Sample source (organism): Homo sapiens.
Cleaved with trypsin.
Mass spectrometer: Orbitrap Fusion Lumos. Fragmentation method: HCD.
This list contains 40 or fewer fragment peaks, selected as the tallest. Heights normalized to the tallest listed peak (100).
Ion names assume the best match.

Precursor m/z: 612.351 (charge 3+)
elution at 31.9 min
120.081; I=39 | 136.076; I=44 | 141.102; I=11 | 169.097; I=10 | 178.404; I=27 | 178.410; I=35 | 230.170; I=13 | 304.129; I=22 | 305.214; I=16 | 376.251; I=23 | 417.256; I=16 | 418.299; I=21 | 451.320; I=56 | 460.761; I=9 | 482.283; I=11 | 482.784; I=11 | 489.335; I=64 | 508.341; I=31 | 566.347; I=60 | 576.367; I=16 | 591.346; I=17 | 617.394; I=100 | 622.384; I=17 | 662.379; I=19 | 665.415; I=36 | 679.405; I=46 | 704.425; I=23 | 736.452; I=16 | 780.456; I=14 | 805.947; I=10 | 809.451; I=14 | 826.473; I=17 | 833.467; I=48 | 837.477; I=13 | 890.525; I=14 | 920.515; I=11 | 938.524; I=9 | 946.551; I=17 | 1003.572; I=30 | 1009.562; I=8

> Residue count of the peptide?
Length: 12 residues.

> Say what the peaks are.
  451.320 y1 +K[+304.2071]
  508.341 y2 +G
  622.384 y3 +N
  679.405 y4 +G
  826.473 y5 +F
  376.251 b1 +[+304.2071]-A
  489.335 b2 +L
  617.394 b3 +Q
  780.456 b4 +Y
  837.477 b5 +G
  938.524 b6 +T
  1009.562 b7 +A
  662.379 y4-17
  809.451 y5-17
  920.515 b6-18
  120.081 imm F
  136.076 imm Y
  305.214 tag ion

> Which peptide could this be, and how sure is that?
{"[+304.2071]-ALQYGTAFGNGK[+304.2071]": 0.99}

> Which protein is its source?
Phospholipid-transporting ATPase IA (ATP8A1, Q9Y2Q0), residues 962 to 973.

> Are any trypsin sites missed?
Missed cleavages: none.

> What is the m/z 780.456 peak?
What appears at m/z 780.456 is b4, namely the first 4 residues (ALQY), charge 1+.